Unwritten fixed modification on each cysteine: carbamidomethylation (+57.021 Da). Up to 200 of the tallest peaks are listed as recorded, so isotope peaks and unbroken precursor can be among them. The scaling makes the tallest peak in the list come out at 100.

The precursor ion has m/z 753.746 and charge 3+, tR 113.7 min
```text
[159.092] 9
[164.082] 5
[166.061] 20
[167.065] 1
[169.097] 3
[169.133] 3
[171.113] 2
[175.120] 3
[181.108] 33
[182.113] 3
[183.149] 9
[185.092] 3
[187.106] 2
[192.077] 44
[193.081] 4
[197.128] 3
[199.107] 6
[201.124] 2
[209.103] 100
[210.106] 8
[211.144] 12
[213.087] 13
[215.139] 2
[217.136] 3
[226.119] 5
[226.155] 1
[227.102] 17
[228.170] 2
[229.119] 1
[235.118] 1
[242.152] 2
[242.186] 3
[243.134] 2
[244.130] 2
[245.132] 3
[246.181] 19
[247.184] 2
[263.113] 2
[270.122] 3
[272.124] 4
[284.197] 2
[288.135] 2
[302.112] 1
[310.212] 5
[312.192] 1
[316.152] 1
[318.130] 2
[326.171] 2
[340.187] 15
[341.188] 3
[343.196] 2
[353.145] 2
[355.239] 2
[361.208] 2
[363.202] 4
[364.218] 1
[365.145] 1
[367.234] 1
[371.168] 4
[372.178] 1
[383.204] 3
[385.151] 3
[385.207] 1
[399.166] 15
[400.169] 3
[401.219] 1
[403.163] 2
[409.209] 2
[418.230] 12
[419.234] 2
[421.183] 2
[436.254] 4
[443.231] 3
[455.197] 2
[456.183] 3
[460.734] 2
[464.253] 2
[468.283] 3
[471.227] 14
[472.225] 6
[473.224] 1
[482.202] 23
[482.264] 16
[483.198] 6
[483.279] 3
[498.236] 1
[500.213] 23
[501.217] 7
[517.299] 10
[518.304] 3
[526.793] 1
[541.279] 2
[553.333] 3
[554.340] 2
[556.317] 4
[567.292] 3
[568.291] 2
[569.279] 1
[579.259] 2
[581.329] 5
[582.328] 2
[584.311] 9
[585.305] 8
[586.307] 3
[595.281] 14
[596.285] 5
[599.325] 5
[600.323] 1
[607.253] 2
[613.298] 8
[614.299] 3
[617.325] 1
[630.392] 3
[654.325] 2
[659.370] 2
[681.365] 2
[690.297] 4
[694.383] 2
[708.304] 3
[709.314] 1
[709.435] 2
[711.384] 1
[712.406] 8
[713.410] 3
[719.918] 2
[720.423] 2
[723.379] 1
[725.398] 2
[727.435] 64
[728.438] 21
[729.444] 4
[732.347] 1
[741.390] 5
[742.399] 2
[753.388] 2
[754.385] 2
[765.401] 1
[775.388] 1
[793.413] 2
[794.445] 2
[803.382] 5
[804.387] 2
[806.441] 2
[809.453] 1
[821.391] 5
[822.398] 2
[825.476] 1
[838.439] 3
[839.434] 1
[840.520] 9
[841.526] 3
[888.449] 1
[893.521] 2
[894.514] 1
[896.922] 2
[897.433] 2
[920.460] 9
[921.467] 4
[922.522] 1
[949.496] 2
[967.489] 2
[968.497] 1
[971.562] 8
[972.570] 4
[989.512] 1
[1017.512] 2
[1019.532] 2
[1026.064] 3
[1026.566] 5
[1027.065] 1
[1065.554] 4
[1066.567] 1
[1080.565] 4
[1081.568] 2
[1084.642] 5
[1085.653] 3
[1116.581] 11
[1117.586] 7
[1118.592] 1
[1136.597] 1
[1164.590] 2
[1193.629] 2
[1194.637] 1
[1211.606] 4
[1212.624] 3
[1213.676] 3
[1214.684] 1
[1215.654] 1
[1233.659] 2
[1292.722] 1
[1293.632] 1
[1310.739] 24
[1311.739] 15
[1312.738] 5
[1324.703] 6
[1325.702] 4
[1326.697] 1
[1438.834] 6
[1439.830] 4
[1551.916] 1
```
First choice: AHPDWTIKPEIMIPLVGDVK 0.99
PTMs: none
Theoretical neutral mass: 2258.2133 Da
Explained intensity: 63%
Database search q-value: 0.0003
Neutral mass: 2258.216 Da
Labelled peaks: 159.092 Imm-W; 181.108 y(3)²⁺; 183.149 int. IP-CO; 185.092 int. PD-CO; 197.128 int. TI-H2O; 199.107 int. PE-CO; 209.103 b(2); 210.106 b(2) iso1; 211.144 int. IP; 213.087 int. PD; 215.139 int. TI; 217.136 int. IM-CO; 226.155 int. KP; 227.102 int. PE; 228.170 y(2)-H2O; 235.118 int. HP; 242.186 int. IK; 243.134 int. EI; 245.132 int. IM; 246.181 y(2); 247.184 y(2) iso1; 270.122 int. WT-H2O; 272.124 int. VGD; 288.135 int. WT; 302.112 int. DW; 310.212 int. PLV; 340.187 int. PEI; 341.188 int. PEI iso1; 343.196 y(3)-H2O; 361.208 y(3); 364.218 y(7)²⁺; 367.234 int. PLVG; 385.151 int. DWT-H2O; 385.207 int. LVGD; 399.166 int. PDW; 400.169 int. PDW iso1; 401.219 int. WTI; 403.163 int. DWT; 418.230 y(4); 419.234 y(4) iso1; 421.183 b(4); 468.283 int. IKPE; 471.227 int. PEIM; 482.264 int. PLVGD; 500.213 int. PDWT; 501.217 int. PDWT iso1; 517.299 y(5); 518.304 y(5) iso1; 581.329 int. PLVGDV; 582.328 int. PLVGDV iso1; 584.311 int. PEIMI; 613.298 int. PDWTI; 614.299 int. PDWTI iso1; 681.365 int. PEIMIP; 690.297 b(6)-H2O; 708.304 b(6); 709.314 b(6) iso1; 719.918 y(13)²⁺; 720.423 y(13)²⁺ iso1; 727.435 y(7); 728.438 y(7) iso1; 729.444 y(7) iso2; 741.390 int. PDWTIK; 742.399 int. PDWTIK iso1; 803.382 b(7)-H2O; 804.387 b(7)-H2O iso1; 821.391 b(7); 822.398 b(7) iso1; 840.520 y(8); 841.526 y(8) iso1; 949.496 b(8); 971.562 y(9); 972.570 y(9) iso1; 1026.064 y(18)²⁺; 1026.566 y(18)²⁺ iso1; 1027.065 y(18)²⁺ iso2; 1084.642 y(10); 1085.653 y(10) iso1; 1213.676 y(11); 1214.684 y(11) iso1; 1292.722 y(12)-H2O; 1310.739 y(12); 1311.739 y(12) iso1; 1312.738 y(12) iso2; 1438.834 y(13); 1439.830 y(13) iso1; 1551.916 y(14)

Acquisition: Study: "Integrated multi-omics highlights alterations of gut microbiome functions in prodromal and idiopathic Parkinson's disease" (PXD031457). Recorded for this sample: organism: human gut metagenome; material: feces. The proteins underwent trypsin digestion. Instrument for these spectra: Q Exactive HF.